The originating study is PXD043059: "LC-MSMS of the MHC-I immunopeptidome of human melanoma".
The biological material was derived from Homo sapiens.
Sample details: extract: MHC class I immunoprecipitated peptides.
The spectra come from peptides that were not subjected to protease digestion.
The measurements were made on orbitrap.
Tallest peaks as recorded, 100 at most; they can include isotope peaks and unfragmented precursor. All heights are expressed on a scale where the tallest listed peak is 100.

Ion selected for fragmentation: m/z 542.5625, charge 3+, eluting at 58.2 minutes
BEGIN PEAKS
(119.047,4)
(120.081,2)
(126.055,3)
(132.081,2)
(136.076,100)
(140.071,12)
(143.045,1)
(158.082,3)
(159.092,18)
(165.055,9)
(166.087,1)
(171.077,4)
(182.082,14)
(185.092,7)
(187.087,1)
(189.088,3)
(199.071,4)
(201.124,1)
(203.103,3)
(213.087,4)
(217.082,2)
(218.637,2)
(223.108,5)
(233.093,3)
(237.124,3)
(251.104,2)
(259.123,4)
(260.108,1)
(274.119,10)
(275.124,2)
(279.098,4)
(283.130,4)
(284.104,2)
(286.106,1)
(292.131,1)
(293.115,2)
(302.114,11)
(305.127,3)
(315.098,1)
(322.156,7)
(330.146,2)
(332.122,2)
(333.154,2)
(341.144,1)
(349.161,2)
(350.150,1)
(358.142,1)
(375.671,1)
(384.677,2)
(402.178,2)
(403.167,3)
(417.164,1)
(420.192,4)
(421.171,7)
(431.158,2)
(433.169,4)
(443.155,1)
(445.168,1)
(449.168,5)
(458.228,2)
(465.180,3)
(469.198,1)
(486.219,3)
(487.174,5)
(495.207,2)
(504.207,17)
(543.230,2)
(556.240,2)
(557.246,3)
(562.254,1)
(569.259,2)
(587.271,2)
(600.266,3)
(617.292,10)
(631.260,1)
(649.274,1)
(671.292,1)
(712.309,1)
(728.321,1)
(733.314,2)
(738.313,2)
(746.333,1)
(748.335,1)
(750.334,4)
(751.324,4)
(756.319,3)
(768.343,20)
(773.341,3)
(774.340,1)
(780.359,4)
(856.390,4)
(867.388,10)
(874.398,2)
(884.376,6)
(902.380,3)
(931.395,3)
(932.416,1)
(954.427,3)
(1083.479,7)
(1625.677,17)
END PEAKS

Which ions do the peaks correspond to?
imm(Y) (136.076) | imm(W) (159.092) | y1+ (182.082) | a2+ (203.103) | b2-H2O+ (213.087) | internal YD-CO (251.104) | internal DW-CO (274.119) | internal HH (275.124) | internal YD (279.098) | y2+ (283.130) | internal DW (302.114) | internal WY-CO (322.156) | internal PNH (349.161) | internal WY (350.150) | y6-H2O++ (375.671) | y6++ (384.677) | y3-H2O+ (402.178) | y3+ (420.192) | internal YDW (465.180) | internal PNHH (486.219) | y4+ (557.246) | internal PNHHT (587.271) | y5+ (671.292) | y6-H2O+ (750.334) | y6-NH3+ (751.324) | y6+ (768.343) | parent+ (1625.677)

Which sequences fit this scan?
ETYDWYPNHHTY, probability 99%

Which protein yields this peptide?
Small ribosomal subunit protein mS33 (MRPS33, Q9Y291), residues 47 to 58.